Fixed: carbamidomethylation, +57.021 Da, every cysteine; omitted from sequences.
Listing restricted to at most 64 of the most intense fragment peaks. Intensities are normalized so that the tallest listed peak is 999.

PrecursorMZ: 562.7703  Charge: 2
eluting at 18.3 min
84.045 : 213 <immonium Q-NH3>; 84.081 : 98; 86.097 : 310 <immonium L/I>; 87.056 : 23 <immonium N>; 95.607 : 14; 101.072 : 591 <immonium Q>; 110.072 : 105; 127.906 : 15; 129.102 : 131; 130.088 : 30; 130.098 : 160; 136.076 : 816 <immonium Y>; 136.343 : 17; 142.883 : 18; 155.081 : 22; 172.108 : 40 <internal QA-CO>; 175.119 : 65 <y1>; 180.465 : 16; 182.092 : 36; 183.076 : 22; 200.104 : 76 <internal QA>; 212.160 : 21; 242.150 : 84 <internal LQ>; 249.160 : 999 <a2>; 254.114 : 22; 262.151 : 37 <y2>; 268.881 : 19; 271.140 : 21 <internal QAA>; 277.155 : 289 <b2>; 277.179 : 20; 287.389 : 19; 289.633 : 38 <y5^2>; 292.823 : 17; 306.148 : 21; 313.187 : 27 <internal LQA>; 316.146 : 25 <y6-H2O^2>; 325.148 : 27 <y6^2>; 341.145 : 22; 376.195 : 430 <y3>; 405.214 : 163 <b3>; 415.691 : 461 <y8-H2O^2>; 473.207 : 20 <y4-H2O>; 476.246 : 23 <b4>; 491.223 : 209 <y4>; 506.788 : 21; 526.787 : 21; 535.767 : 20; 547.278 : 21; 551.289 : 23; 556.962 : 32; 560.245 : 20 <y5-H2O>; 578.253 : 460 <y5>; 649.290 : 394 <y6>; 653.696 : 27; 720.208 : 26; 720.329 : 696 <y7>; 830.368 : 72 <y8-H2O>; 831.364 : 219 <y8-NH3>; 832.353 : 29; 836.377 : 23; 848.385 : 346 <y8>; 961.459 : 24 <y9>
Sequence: YLQAASN[+0.9840]NSR (0.98)
Theoretical neutral mass: 1123.5258 Da; Share of listed intensity explained: 87%; Protein match: Zinc finger protein 148 (ZNF148, Q9UQR1); Position in protein: 476-485; Species: Homo sapiens; Stretches of unproven order: none

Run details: The analysed material came from Homo sapiens. Enzyme used for proteolysis: trypsin. Precursors were fragmented using HCD.